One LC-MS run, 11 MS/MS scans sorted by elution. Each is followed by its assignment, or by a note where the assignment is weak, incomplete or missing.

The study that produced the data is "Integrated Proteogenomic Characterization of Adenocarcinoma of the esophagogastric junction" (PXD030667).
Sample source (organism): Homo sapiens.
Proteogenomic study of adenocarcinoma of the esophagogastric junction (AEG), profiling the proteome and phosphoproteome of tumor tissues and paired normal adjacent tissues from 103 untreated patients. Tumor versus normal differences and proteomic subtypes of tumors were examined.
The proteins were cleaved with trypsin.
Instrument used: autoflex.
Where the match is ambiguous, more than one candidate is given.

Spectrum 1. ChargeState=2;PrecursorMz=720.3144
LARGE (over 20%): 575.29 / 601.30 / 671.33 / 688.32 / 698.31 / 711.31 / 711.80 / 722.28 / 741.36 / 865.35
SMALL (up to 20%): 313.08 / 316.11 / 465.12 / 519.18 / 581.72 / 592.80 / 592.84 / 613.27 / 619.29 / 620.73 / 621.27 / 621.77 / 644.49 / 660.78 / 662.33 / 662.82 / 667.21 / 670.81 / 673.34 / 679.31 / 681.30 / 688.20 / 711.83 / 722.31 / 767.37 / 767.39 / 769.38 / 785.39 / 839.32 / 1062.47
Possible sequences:
#1 TPTM(+15.99)KPS(+79.97)PSQNR | high
Intensity explained: 53%
Annotated peaks: y5 601.30; y7 +PS(+79.97) 865.35; y10++ +TM(+15.99)K 621.27; b5 575.29; y7-H3PO4 767.39; y11-H2O++ 660.78; b7-H3PO4 741.36; parent-H3PO4++ 671.33; parent-CH4SO++ 688.32; parent-H2O++ 711.31; parent-NH3++ 711.80

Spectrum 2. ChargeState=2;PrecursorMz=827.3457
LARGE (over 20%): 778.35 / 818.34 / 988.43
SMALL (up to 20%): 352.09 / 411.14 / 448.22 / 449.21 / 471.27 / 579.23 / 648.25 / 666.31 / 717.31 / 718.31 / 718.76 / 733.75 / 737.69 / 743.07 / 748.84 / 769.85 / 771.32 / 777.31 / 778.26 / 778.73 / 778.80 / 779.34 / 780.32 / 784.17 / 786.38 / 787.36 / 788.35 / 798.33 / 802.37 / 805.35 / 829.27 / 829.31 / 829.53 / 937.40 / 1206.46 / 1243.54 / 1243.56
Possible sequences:
#1 SRS(+79.97)PASAEAPGDSGER | moderate
#2 S(+79.97)RSPASAEAPGDSGER | very low
The doubt is over which residue is modified.
Annotated peaks (first sequence): y4 448.22; y7 +PGD 717.31; y8 +A 788.35; y10 +AE 988.43; y13 +PAS 1243.56; b3 +SRS(+79.97) 411.14; b5 +PA 579.23; b12 1206.46; y8-NH3 771.32; b6-H2O 648.25; parent-H3PO4++ 778.35; parent-H2O++ 818.34

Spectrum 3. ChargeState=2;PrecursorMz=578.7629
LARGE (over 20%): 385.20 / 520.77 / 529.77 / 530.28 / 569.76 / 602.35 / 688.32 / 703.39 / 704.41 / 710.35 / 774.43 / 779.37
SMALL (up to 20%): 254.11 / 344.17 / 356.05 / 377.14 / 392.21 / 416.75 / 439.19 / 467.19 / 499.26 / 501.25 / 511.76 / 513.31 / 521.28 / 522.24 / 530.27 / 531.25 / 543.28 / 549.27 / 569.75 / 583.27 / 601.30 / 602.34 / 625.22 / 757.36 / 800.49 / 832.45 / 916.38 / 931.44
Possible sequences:
#1 S(+79.97)GTGATATVSPK | moderate
#2 SGT(+79.97)GATATVSPK | very low
The doubt is over which residue is modified.
Annotated peaks (first sequence): y6 602.35; y7 +T 703.39; y8 +A 774.43; y5-H2O 513.31; parent-H3PO4++ 529.77; parent-H2O++ 569.76

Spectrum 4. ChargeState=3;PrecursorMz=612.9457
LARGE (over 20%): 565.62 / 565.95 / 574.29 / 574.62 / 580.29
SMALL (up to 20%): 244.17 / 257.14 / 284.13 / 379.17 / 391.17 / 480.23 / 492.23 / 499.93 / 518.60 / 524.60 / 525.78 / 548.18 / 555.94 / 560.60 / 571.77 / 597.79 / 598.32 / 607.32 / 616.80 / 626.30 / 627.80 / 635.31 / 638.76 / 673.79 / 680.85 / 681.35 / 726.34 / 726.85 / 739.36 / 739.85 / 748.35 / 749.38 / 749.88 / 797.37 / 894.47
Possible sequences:
#1 TS(+79.97)AHFYRPAGAAGPEPK | low
#2 T(+79.97)SAHFYRPAGAAGPEPK | very low
The doubt is over which residue is modified.
Annotated peaks (first sequence): y2 +PK 244.17; y6 598.32; y10 894.47; y11++ +R 525.78; y12++ +Y 607.32; y13++ +F 680.85; y14++ +H 749.38; y14+++ 499.93; b4-H3PO4 379.17; b13-H3PO4++ 635.31; b15-H3PO4++ 748.35; parent-H3PO4+++ 580.29; y13++ isotope 681.35

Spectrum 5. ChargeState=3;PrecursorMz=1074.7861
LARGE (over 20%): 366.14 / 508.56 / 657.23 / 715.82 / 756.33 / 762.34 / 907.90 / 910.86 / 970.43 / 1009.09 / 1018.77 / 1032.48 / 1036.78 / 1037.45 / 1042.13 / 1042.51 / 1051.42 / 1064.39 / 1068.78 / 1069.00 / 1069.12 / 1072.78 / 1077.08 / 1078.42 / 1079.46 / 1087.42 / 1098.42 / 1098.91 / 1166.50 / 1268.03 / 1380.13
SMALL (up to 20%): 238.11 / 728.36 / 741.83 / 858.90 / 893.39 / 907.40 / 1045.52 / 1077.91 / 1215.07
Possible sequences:
#1 APSEEELHGDQTDFGQGSQS(+79.97)PQKQEEQR | low
#2 APSEEELHGDQTDFGQGS(+79.97)QSPQKQEEQR | very low
The doubt is over which residue is modified.
Annotated peaks (first sequence): y8 1042.51; y18++ 1079.46; b7 756.33; b8 +H 893.39; b3-H2O 238.11; parent-H3PO4+++ 1042.13; parent-H2O+++ 1068.78

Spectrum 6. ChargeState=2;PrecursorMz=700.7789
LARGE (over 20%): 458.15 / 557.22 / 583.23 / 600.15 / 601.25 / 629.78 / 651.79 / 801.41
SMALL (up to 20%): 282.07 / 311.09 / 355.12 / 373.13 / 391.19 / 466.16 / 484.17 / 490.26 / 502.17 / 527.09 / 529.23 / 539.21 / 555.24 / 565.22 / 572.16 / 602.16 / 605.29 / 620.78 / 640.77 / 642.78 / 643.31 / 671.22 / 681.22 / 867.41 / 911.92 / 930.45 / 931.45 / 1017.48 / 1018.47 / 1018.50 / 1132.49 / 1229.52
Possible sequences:
#1 TS(+79.97)DSEVPDVESR | moderate
#2 T(+79.97)SDSEVPDVESR | very low
The doubt is over which residue is modified.
Annotated peaks (first sequence): y3 +ESR 391.19; y4 +V 490.26; y5 +D 605.29; y7 +VP 801.41; y8 +E 930.45; y9 +S 1017.48; y10 +D 1132.49; b5 600.15; b4-H3PO4 373.13; b5-H3PO4 502.17; b6-H3PO4 601.25; b6-H2O 681.22; a5 572.16; parent-H3PO4++ 651.79

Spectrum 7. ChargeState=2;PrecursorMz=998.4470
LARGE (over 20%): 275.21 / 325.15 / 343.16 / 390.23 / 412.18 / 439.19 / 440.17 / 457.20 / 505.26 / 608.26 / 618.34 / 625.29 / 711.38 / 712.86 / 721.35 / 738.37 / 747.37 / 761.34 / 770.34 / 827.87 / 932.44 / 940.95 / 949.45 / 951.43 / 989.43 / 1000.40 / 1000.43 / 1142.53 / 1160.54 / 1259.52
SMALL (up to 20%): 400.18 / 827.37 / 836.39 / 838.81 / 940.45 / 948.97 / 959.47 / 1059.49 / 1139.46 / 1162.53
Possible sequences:
#1 GGIDNPAITS(+79.97)DQELDDKK | very high
Intensity explained: 65%
Annotated peaks: y2 +KK 275.21; y3 +D 390.23; y4 +D 505.26; y5 +L 618.34; y6 +E 747.37; y13++ 770.34; y14++ +N 827.37; b4 343.16; b5 +N 457.20; b7 +PA 625.29; b8 +I 738.37; y9-H3PO4 1059.49; y9-H2O 1139.46; y10-H3PO4 1160.54; y13-H2O++ 761.34; b4-H2O 325.15; b5-H2O 439.19; b5-NH3 440.17; b7-NH3 608.26; b8-NH3 721.35; parent-H3PO4++ 949.45; parent-H2O++ 989.43; y14++ isotope 827.87

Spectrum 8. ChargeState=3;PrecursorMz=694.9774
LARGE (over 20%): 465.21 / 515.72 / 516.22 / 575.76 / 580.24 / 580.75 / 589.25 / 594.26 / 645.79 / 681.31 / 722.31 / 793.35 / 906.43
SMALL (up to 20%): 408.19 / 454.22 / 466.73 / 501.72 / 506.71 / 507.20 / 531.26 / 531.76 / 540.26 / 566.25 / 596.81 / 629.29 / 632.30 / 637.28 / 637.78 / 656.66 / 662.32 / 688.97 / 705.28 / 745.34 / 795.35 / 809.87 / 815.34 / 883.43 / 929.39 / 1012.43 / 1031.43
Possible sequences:
#1 RKTS(+79.97)DFNTFLAQEGC(+57.02)TK | moderate
#2 RKT(+79.97)SDFNTFLAQEGC(+57.02)TK | very low
The doubt is over which residue is modified.
Annotated peaks (first sequence): y3 +C(+57.02)TK 408.19; y4 +G 465.21; y6 +QE 722.31; y7 +A 793.35; y8 +L 906.43; b6 815.34; b7 +N 929.39; b8++ +T 515.72; b9++ +F 589.25; b10++ +L 645.79; b11++ +A 681.31; b12++ +Q 745.34; y6-NH3 705.28; b8-H2O 1012.43; b8-H3PO4++ 466.73; b8-H2O++ 506.71; b8-NH3++ 507.20; b9-H3PO4++ 540.26; b9-H2O++ 580.24; b10-H3PO4++ 596.81; b10-NH3++ 637.28; parent-H3PO4+++ 662.32; parent-H2O+++ 688.97; b8++ isotope 516.22; b9-H2O++ isotope 580.75

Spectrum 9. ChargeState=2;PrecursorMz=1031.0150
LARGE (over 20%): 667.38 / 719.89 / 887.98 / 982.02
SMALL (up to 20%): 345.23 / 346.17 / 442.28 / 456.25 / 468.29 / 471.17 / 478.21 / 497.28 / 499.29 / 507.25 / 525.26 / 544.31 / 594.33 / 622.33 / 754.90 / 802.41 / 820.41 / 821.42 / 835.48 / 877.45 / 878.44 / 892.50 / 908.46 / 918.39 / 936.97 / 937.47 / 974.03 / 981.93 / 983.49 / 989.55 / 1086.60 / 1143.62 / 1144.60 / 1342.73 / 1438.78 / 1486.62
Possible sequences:
#1 TSGPLS(+79.97)PPTGPPGPAPAGPAVR | very high
Intensity explained: 72%
Annotated peaks: y3 +AVR 345.23; y4 +P 442.28; y5 +G 499.29; y7 +PA 667.38; y9 +PA 835.48; y10 +G 892.50; y11 +P 989.55; y12 +P 1086.60; y13 +G 1143.62; y16 +PPT 1438.78; y16++ 719.89; y19++ +PLS(+79.97) 908.46; y20++ +G 936.97; b5 456.25; b9 918.39; y20-H3PO4++ 887.98; b6-H3PO4 525.26; b7-H3PO4 622.33; b9-H3PO4 820.41; b10-H3PO4 877.45; parent-H3PO4++ 982.02; internal PTGPPG 507.25; b9-H3PO4 isotope 821.42

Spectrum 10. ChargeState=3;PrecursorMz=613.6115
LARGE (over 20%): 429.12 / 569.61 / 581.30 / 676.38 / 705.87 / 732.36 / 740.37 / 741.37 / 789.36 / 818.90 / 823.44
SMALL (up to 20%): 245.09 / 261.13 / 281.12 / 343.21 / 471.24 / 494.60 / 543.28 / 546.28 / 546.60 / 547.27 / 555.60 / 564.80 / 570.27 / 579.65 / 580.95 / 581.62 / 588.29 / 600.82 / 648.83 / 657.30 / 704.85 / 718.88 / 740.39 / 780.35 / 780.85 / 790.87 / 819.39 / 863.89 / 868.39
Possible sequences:
#1 NFS(+79.97)PNAPAHFSFVPAR | high
Intensity explained: 38%
Annotated peaks: y3 +PAR 343.21; y6 +SFV 676.38; y7 +F 823.44; y10++ +PAH 564.80; y13++ +PNA 705.87; y14++ +S(+79.97) 789.36; y14-H3PO4++ 740.37; y14-H2O++ 780.35; y14-NH3++ 780.85; b2-NH3 245.09; parent-H3PO4+++ 580.95

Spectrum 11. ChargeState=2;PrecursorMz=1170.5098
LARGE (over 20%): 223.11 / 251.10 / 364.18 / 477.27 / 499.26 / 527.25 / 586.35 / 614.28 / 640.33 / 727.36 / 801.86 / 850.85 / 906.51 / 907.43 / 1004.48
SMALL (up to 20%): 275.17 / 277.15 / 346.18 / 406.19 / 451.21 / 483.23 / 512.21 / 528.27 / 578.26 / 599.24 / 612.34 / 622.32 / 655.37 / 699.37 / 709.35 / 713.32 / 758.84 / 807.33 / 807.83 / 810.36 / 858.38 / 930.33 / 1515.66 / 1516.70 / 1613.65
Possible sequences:
#1 SYLYLSPSGNSS(+79.97)PPGS(+79.97)PTLQK | low
#2 SYLYLSPS(+79.97)GNSSPPGS(+79.97)PTLQK | very low
#3 SYLYLSPSGNS(+79.97)SPPGS(+79.97)PTLQK | very low
The doubt is over which residue is modified.
Annotated peaks (first sequence): y2 +QK 275.17; y5 +PTL 586.35; y8 +PGS(+79.97) 907.43; y9 +P 1004.48; y15 1613.65; y15++ 807.33; y16++ +S 850.85; b2 +SY 251.10; b3 +L 364.18; b4 +Y 527.25; b5 +L 640.33; b6 +S 727.36; y6-H3PO4 655.37; y9-H3PO4 906.51; y16-H3PO4++ 801.86; b5-H2O 622.32; b6-H2O 709.35; a2 223.11; a4 499.26; a5 612.34; a6 699.37; internal YL 277.15; internal LYLS 477.27